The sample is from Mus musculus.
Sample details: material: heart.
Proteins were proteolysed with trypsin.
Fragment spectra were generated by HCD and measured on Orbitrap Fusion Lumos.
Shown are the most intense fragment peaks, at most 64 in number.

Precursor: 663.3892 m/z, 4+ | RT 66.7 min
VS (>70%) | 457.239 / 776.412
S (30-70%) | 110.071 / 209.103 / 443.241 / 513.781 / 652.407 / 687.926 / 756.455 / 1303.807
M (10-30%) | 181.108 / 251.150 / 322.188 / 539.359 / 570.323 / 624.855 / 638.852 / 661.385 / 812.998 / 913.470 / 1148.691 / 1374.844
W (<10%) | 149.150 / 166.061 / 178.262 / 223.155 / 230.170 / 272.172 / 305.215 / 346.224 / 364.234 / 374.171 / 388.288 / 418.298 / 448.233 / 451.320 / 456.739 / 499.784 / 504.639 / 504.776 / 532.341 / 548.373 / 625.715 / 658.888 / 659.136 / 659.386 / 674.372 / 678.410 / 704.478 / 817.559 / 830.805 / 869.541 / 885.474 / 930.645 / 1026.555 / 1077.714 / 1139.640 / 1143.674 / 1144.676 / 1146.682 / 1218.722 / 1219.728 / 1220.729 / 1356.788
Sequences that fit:
- [TMTpro]-LNEDHLLHAPEFIIK[TMTpro]PR (confidence 99%)
Formula: C110[13C]14H198N28[15N]4O31; Precursor mass error: +0.9 ppm; Bonds covered: 14 of 16; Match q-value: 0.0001; Protein: Myomesin-1 (Myom1, Q62234); Residues: 249-265; Order taken from the database: P10-E11, P16-R17
Peak annotations: y2 = 272.172, y3 = 704.478, y4 = 817.559, y5 = 930.645, y6 = 1077.714, y6²⁺ = 539.359, y8 = 1303.807, y8²⁺ = 652.407, y9 = 1374.844, y9²⁺ = 687.926, y10²⁺ = 756.455, y10³⁺ = 504.639, y11²⁺ = 812.998, y12²⁺ = 869.541, y13³⁺ = 625.715, b1 = 418.298, b2 = 532.341, b3 = 661.385, b4 = 776.412, b5 = 913.470, b5²⁺ = 457.239, b6 = 1026.555, b6²⁺ = 513.781, b7 = 1139.640, b7²⁺ = 570.323, b8²⁺ = 638.852, b9²⁺ = 674.372, b5-H2O²⁺ = 448.233, b6-H2O²⁺ = 504.776, a5 = 885.474, precursor-H2O⁴⁺ = 658.888, precursor-NH3⁴⁺ = 659.136, internal-HA-CO = 181.108, internal-HA = 209.103, internal-HL-CO = 223.155, internal-HL = 251.150, internal-LHA = 322.188, internal-HLL = 364.234, internal-PEF = 374.171, imm. H = 110.071, intact tag = 305.215, precursor-NH3⁴⁺ iso1 = 659.386